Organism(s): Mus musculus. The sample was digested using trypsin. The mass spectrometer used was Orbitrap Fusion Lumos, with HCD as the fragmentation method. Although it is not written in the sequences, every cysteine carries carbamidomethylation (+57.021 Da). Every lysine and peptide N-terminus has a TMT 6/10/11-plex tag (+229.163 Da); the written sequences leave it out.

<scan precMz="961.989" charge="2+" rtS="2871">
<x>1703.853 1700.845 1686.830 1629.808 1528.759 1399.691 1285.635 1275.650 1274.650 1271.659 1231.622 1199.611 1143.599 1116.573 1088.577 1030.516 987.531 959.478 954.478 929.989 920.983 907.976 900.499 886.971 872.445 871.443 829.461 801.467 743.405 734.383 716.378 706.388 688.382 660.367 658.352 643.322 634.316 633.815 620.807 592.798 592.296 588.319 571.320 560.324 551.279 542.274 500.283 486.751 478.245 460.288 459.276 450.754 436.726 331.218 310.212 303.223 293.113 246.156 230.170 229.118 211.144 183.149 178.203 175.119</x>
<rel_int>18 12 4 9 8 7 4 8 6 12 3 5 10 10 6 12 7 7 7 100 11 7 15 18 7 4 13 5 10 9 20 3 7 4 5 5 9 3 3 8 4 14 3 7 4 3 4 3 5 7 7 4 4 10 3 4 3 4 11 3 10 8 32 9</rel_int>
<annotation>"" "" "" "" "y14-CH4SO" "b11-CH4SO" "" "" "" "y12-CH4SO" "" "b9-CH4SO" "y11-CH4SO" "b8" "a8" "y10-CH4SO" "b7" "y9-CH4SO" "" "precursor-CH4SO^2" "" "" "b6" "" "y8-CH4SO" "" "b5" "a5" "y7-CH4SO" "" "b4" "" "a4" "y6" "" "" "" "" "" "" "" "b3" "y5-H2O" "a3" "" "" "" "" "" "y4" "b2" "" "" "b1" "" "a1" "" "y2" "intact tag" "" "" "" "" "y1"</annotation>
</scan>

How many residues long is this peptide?
Peptide length = 15 residues.

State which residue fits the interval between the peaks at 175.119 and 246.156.
Difference 71.037, in line with alanine (A) (residue mass 71.037).

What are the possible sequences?
TQEQLASEM[Oxidation]AELTAR (confident)